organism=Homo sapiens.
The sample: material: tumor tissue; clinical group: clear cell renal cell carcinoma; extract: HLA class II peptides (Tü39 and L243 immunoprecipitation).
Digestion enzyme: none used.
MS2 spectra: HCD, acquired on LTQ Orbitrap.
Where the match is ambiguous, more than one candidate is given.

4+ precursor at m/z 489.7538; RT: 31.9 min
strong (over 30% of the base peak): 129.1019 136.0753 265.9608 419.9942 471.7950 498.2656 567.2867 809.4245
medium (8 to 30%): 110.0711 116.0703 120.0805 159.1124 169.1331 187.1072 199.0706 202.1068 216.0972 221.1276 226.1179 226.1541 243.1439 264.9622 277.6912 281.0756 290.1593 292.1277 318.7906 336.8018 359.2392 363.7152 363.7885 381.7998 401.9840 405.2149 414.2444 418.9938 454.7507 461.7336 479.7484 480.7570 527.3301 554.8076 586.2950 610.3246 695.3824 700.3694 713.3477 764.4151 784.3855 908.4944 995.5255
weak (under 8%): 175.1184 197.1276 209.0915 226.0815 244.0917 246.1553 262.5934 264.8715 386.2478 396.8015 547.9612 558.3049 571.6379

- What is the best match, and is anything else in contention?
  NEANKYQISVNKYRGTA
Confidence: 99%
Other possibilities: n/a

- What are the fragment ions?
  immonium Y 136.0753 | a2 216.0972 | b2-H2O 226.0815 | b2 244.0917 | y7++ 405.2149 | y8++ 454.7507 | y9++ 498.2656 | y14+++ 547.9612 | y10++ 554.8076 | y5 567.2867 | y15+++ 571.6379 | y11-NH3++ 610.3246 | y6 695.3824 | y12++ 700.3694 | y13++ 764.4151 | y7 809.4245 | y8 908.4944 | y9 995.5255

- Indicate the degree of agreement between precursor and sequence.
  By calculation the m/z is 489.7538, which means an error of 0.0 ppm.